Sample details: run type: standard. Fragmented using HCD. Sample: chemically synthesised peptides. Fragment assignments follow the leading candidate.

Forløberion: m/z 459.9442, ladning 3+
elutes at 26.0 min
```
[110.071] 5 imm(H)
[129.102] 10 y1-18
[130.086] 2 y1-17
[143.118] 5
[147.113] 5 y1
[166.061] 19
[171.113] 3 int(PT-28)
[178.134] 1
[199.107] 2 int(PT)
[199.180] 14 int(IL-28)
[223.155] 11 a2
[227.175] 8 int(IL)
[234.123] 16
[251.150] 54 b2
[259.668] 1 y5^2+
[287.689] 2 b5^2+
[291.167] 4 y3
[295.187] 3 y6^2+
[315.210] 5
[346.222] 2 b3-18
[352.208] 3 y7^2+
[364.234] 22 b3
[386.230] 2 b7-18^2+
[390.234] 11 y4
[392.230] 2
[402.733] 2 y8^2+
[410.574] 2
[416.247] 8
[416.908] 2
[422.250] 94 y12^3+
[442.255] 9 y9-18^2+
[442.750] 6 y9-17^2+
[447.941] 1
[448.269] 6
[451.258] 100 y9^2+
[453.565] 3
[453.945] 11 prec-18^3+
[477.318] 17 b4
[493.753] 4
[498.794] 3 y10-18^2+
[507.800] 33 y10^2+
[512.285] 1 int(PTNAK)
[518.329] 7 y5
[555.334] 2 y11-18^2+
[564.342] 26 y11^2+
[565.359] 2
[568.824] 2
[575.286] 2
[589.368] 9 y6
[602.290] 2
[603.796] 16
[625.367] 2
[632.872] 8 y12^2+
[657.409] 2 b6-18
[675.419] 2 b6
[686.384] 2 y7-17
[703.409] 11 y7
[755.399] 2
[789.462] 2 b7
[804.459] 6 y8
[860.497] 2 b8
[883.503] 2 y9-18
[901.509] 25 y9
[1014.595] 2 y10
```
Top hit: IHILPTNAKVGSK
Estimated probability: 0.99
Modified residues: none; Molecular formula: C62H108N18O17; Monoisotopic mass: 1376.8140 Da; Precursor error: -2.3 ppm; Share of listed intensity explained: 85%; Bonds covered: 11 of 12; Residues whose order the peaks leave open: G11-S12